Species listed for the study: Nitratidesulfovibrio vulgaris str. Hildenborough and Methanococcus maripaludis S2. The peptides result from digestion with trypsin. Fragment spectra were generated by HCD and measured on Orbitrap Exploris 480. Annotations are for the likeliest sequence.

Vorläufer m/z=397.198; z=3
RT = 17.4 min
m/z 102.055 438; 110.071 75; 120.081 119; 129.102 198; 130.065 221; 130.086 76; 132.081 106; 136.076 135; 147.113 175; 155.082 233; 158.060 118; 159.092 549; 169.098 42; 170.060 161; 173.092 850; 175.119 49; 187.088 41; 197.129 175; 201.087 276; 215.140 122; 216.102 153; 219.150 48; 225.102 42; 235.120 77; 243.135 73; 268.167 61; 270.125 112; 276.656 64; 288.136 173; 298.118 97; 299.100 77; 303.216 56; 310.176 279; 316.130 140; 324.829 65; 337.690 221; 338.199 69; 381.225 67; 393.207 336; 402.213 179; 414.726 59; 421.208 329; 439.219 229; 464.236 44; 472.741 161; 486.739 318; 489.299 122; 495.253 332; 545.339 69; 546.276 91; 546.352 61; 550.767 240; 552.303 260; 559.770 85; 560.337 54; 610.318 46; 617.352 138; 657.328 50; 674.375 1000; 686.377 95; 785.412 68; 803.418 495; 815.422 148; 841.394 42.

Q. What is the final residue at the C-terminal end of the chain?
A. K (lysine).

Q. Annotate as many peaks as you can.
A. 102.055 imm(E); 129.102 y1-18; 130.086 y1-17; 147.113 y1; 159.092 imm(W); 173.092 a2; 201.087 b2; 288.136 int EW-28; 298.118 int EW-18; 303.216 y2; 316.130 int EW; 337.690 y6^2; 393.207 y7-18^2; 402.213 y7^2; 486.739 y8-17^2; 489.299 y3; 495.253 y8^2; 550.767 y9-18^2; 559.770 y9^2; 560.337 y4; 617.352 y5; 674.375 y6; 785.412 y7-18; 803.418 y7

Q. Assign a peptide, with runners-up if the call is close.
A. AEWEGGAWRK, probability 99%